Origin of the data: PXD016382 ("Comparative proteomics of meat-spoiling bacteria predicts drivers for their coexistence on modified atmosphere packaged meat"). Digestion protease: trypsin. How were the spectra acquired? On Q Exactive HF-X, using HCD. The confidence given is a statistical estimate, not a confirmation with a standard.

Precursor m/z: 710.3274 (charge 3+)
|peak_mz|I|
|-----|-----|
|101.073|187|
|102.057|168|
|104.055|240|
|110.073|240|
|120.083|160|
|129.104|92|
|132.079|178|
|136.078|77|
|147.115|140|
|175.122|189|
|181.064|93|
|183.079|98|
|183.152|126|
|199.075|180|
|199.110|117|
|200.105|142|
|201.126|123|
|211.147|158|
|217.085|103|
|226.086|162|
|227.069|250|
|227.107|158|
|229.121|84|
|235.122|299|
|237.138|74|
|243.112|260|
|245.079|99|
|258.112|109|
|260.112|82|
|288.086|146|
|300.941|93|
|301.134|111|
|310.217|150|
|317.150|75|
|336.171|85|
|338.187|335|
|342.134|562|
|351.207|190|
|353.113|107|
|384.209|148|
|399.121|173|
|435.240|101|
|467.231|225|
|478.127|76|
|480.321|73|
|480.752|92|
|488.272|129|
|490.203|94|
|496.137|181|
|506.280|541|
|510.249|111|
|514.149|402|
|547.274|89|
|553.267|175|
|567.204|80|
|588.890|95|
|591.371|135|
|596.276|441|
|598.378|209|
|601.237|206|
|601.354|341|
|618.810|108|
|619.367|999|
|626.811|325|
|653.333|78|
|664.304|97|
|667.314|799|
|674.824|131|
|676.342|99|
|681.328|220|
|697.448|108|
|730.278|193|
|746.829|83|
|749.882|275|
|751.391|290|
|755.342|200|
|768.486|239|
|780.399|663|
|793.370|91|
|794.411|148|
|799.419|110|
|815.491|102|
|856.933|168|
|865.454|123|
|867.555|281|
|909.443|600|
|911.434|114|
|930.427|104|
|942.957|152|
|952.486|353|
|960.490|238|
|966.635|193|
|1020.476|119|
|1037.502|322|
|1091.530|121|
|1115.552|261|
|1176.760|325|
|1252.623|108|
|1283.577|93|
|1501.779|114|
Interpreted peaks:
147.115: y1 +K
351.207: y3 +GF
553.267: y5 +SD
681.328: y6 +Q
794.411: y7 +I
865.454: y8 +A
952.486: y9 +S
1252.623: y11 +H[+15.9949]F
626.811: y11^2+
676.342: y12^2+ +V
749.882: y13^2+ +F
799.419: y14^2+ +V
856.933: y15^2+ +D
942.957: y17^2+ +GD
667.314: y18^3+ +D
245.079: b2 +ED
129.104: y1-H2O
664.304: y6-NH3
227.069: b2-H2O
399.121: b4-H2O
514.149: b5-H2O
102.057: a1
217.085: a2
288.086: int DGD
547.274: int FVH[+15.9949]F
101.073: imm(Q)
110.073: imm(H)
120.083: imm(F)
Match: EDGDDVFVH[+15.9949]FSAIQSDGFK [40%]; something else [60%]
Precursor neutral mass: 2127.960 Da